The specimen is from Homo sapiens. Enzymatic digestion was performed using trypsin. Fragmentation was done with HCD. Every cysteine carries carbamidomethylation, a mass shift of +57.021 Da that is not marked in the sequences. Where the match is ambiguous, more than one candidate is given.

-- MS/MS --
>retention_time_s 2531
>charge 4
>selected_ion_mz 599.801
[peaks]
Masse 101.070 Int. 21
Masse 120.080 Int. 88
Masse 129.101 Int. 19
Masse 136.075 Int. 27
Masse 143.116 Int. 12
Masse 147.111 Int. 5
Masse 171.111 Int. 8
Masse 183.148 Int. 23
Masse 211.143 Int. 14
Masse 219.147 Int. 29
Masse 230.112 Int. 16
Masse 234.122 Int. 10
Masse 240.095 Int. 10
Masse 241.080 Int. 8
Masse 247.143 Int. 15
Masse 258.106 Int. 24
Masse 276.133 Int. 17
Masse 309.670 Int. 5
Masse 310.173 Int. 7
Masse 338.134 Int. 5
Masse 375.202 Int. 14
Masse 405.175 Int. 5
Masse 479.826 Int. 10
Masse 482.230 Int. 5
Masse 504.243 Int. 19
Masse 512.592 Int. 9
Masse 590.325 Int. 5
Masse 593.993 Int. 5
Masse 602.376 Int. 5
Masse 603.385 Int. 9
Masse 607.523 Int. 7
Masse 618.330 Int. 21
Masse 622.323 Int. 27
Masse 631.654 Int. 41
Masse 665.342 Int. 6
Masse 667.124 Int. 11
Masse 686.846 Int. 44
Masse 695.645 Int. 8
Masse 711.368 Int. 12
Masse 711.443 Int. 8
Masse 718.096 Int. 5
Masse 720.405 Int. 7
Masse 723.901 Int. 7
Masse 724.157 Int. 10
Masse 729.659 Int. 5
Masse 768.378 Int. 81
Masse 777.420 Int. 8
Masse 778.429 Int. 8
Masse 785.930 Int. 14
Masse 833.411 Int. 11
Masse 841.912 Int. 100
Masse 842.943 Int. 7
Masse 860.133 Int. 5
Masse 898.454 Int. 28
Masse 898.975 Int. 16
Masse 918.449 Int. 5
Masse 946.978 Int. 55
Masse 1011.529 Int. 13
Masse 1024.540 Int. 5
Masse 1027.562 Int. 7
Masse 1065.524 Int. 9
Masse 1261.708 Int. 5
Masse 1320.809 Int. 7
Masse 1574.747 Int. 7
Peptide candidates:
1. VFQEPLFYEAPRSVDWREK	0.99
Mods: none | Elemental formula: C112H162N28O31 | Matched intensity: 71% | Bonds covered: 10 of 18 | Protein match: Procathepsin L (CTSL, P07711) | Residues: 105-123 | Protein's organism: Homo sapiens | Measured neutral mass: 2395.175 Da | Order taken from the database: V1-F2, A10-D15, W16-E18
What each peak is:
mz,ion
841.912,y_13^2
120.080,imm F
768.378,y_12^2
946.978,y_15^2
686.846,y_11^2
631.654,y_15^3
219.147,a_2
898.454,y_14^2
622.323,y_10^2
136.075,imm Y
258.106,internal QE
183.148,internal PL-CO
618.330,y_4
101.070,imm Q
129.101,y_1-H2O
504.243,b_4
276.133,internal FQ
230.112,internal QE-CO
247.143,b_2
211.143,internal PL
375.202,b_3
240.095,internal QE-H2O
512.592,y_12^3
405.175,internal FQE
147.111,y_1
309.670,y_4^2